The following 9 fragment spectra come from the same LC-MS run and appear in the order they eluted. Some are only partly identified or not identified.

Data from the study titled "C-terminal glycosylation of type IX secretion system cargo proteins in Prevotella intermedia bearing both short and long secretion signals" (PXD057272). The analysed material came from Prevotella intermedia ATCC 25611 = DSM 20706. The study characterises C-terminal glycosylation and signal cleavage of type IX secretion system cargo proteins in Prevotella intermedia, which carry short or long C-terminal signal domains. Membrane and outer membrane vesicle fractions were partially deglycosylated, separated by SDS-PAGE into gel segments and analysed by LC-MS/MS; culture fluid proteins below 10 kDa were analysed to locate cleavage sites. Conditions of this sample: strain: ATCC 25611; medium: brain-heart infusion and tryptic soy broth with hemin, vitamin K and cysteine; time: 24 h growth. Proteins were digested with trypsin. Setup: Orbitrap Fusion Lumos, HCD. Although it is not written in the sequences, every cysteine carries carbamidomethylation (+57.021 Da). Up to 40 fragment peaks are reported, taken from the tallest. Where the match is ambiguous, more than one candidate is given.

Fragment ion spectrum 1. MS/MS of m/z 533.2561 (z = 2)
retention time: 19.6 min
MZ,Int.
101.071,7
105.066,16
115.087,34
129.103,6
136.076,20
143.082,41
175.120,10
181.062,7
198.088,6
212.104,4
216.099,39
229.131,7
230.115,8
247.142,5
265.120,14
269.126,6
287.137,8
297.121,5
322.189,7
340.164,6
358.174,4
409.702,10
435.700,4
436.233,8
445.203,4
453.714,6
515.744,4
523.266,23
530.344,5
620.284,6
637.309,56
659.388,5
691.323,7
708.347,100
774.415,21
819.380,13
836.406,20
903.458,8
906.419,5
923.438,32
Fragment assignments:
y6	708.347
y5	637.309
b2	143.082
internal SQ	216.099
a2	115.087
y8	923.438
y4	523.266
y7	836.406
y7-NH3	819.380
y1	175.120
y7-H2O++	409.702
b3	230.115
internal ASQ	287.137
y3	436.233
Imm-Q	101.071
y6-NH3	691.323
y2	322.189
internal ASQ-H2O	269.126
y5-NH3	620.284
y8-NH3++	453.714
b4-H2O	340.164
internal SQ-H2O	198.088
y8-NH3	906.419
b3-H2O	212.104
b4	358.174
Putative IDs:
#1 AASQANSNFR [near certain, 99%]
Precursor error: -2.1 ppm
Bond coverage: 8 of 9
Further peaks fit a co-eluting peptide: YEDEINKR (2+, m/z 533.76): y4 530.344, y5 659.388, y6 774.415, y7 903.458

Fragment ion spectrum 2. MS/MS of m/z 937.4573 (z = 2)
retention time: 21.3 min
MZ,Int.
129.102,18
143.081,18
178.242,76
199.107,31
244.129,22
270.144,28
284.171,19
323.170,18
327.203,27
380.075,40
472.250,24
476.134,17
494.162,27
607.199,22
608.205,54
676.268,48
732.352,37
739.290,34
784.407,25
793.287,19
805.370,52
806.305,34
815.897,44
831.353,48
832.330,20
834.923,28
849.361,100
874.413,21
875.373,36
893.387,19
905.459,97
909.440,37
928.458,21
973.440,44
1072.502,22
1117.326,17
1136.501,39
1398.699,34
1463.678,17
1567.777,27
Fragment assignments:
precursor-CH4SO++	905.459
y15++	815.897
y9	973.440
y10	1136.501
y9-CH4SO	909.440
y13-CH4SO	1398.699
y4	472.250
y10-CH4SO	1072.502
b3	244.129
precursor-H2O++	928.458
y2	284.171
b2	143.081
b4-H2O	323.170
y1-H2O	129.102
Putative IDs:
#1 AATPAPTKYPM(ox)AGETSHK [very likely, 90%]
Precursor error: -2.1 ppm
Bond coverage: 6 of 17

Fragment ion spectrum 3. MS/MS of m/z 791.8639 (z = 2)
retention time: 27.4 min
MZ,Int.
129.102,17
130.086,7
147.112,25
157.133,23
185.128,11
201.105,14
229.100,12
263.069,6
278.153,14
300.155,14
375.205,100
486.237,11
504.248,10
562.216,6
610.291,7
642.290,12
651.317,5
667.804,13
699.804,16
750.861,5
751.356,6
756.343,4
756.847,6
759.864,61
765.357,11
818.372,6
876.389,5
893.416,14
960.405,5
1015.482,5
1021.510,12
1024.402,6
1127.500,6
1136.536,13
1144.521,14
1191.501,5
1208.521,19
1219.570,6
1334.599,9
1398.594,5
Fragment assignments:
y3	375.205
precursor-CH4SO++	759.864
y1	147.112
a2	157.133
b10	1208.521
y1-H2O	129.102
y11++	699.804
y2	278.153
b10-CH4SO	1144.521
y7	893.416
b3	300.155
internal PM-CO	201.105
y11-CH4SO++	667.804
y9	1136.536
y10++	642.290
y8	1021.510
internal PM	229.100
b2	185.128
y6	765.357
y4-H2O	486.237
y4	504.248
y11-CH4SO	1334.599
y10-CH4SO++	610.291
y1-NH3	130.086
b7	818.372
internal DM(ox)	263.069
b5	562.216
y12++ 13C	756.847
y10-CH4SO	1219.570
b10-NH3	1191.501
y5	651.317
b9-CH4SO	1015.482
y11	1398.594
y7-NH3	876.389
y12++	756.343
Putative IDs:
#1 ALDM(ox)DKQNFEPMK [near certain, 99%]
Precursor error: -2.2 ppm
Bond coverage: 12 of 12

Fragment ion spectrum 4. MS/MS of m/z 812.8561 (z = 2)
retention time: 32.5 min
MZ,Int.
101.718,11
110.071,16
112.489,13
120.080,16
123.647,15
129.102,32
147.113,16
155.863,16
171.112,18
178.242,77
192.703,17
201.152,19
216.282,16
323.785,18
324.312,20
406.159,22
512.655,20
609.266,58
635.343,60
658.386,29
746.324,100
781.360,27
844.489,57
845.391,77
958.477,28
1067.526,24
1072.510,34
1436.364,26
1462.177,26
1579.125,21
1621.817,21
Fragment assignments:
y6	746.324
y7	845.391
y5	609.266
y9	1072.510
y8	958.477
b3	406.159
Imm-H	110.071
Imm-F	120.080
Putative IDs:
#1 EEFM(ox)NLVHSDTMR [near certain, 99%]
Precursor error: -2.8 ppm
Bond coverage: 6 of 12

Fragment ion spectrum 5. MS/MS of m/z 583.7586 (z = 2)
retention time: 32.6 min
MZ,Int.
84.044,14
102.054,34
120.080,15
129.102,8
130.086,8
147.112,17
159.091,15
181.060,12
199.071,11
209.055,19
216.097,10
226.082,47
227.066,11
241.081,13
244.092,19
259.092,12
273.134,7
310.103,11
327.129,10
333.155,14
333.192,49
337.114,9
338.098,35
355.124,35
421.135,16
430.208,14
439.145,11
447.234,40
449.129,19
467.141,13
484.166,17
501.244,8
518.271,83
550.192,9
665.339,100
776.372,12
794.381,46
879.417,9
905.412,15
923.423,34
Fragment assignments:
y5	665.339
y4	518.271
y2	333.192
b2-H2O	226.082
y6	794.381
y3	447.234
b3-H2O	355.124
y7	923.423
a1	102.054
b2	244.092
b4-H2O	484.166
y1	147.112
Imm-F	120.080
y7-H2O	905.412
Imm-W	159.091
Imm-E-H2O	84.044
internal FAN	333.155
y3-NH3	430.208
internal EE-H2O	241.081
y6-H2O	776.372
internal EE	259.092
b2-NH3	227.066
a2	216.097
y1-H2O	129.102
y1-NH3	130.086
y4-NH3	501.244
Putative IDs:
#1 ENEEFANWK [near certain, 99%]
Precursor error: -1.2 ppm
Bond coverage: 7 of 8

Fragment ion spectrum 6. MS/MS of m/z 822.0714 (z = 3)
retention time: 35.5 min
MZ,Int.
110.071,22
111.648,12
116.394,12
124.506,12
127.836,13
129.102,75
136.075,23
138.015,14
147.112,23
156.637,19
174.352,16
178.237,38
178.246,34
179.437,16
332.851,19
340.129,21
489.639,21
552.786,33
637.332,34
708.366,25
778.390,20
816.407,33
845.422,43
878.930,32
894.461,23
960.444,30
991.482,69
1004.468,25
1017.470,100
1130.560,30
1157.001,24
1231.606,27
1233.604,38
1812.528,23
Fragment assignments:
y9	1017.470
y1-H2O	129.102
b9	991.482
y7	845.422
b11	1233.604
y5	637.332
precursor-NH3+++	816.407
b10++	552.786
b16++	878.930
y8	960.444
y10	1130.560
y11	1231.606
y6	708.366
y1	147.112
Imm-H	110.071
Putative IDs:
#1 KVDFQGTTNLETIGDHAFQNTK [very likely, 90%]
Precursor error: -4.3 ppm
Bond coverage: 10 of 21

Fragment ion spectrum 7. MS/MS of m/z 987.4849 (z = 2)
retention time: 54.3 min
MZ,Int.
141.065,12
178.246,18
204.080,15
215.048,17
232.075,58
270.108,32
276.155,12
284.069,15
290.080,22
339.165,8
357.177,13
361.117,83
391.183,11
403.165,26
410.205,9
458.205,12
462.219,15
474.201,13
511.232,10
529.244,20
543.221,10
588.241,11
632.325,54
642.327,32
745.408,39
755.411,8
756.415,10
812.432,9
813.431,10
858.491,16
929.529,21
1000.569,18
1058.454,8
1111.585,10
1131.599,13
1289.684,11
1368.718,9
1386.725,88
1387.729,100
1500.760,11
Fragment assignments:
y14 13C	1387.729
y14	1386.725
b3	361.117
b2	232.075
y6	632.325
y7	745.408
internal CEL	403.165
internal CE	290.080
y9	929.529
internal PGTMAA	529.244
y10	1000.569
y8	858.491
y4	462.219
a2	204.080
b4	474.201
internal ELN	357.177
y11	1131.599
internal PGTMA	458.205
y2	276.155
y15	1500.760
y13	1289.684
b5	588.241
y3	391.183
y14-H2O	1368.718
internal ELN-H2O	339.165
Putative IDs:
#1 ACELNPGTMAAIIGLADEK [near certain, 99%]
Precursor error: -2.3 ppm
Bond coverage: 14 of 18

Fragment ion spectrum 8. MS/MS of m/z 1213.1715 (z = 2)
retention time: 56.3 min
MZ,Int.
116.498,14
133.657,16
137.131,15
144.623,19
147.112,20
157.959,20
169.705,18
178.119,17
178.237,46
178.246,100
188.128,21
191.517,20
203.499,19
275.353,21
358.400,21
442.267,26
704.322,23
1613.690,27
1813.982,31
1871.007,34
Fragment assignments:
y18	1871.007
y17	1813.982
b4	442.267
y1	147.112
Putative IDs:
#1 DKVVIGPAPAPITEYELMIAGIK [toss-up, 60%]
#2 something else [toss-up, 40%]

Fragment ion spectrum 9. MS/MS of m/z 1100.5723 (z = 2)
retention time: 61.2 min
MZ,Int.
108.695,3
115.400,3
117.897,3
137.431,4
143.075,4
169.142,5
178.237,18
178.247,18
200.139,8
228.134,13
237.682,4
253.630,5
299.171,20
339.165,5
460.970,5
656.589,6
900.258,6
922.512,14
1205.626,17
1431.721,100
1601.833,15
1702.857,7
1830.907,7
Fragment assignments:
y12	1431.721
b3	299.171
y10	1205.626
y14	1601.833
y7	922.512
b2	228.134
a2	200.139
y15	1702.857
y16	1830.907
Putative IDs:
#1 NIAAQTGIPEPADWFSTLLR [very likely, 90%]
Precursor error: -1.1 ppm
Bond coverage: 8 of 19